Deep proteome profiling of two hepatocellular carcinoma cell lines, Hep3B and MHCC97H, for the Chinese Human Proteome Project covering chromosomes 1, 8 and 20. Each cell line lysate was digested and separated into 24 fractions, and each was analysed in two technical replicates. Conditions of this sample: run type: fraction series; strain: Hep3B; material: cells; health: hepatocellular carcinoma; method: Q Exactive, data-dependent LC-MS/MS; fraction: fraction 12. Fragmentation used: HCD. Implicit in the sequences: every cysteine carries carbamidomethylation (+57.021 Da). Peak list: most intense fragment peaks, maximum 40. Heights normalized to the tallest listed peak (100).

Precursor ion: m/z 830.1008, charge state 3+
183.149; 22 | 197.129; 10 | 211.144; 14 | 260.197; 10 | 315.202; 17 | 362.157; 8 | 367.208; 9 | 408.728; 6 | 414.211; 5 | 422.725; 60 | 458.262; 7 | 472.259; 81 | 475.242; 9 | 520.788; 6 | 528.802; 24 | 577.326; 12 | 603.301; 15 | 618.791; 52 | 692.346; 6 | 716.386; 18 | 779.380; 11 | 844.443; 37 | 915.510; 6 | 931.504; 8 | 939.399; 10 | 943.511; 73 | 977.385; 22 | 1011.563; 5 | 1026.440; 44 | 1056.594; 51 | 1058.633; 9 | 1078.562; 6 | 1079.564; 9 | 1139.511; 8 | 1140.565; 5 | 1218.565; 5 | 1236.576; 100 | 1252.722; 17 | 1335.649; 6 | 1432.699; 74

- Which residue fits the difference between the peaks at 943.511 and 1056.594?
  The match is leucine or isoleucine (L/I): gap 113.083, residue mass 113.084.

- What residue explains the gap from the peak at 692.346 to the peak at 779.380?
  The residue matching the gap of 87.034 is serine (S), residue mass 87.032.

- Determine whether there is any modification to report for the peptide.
  No, there is none to report.

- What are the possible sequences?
  SHHLQLQVIPVPISCSTTDDIK [0.99]

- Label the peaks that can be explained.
  183.149: int IP-CO
197.129: int PV
211.144: int IP
260.197: y2
362.157: b3
414.211: b7-NH3++
422.725: b7++
472.259: b8++
475.242: b4
528.802: b9++
577.326: b10++
603.301: b5
618.791: y11++
692.346: y6
716.386: b6
779.380: y7
844.443: b7
915.510: a8
943.511: b8
1026.440: y9
1056.594: b9
1218.565: y11-H2O
1236.576: y11
1252.722: b11
1335.649: y12
1432.699: y13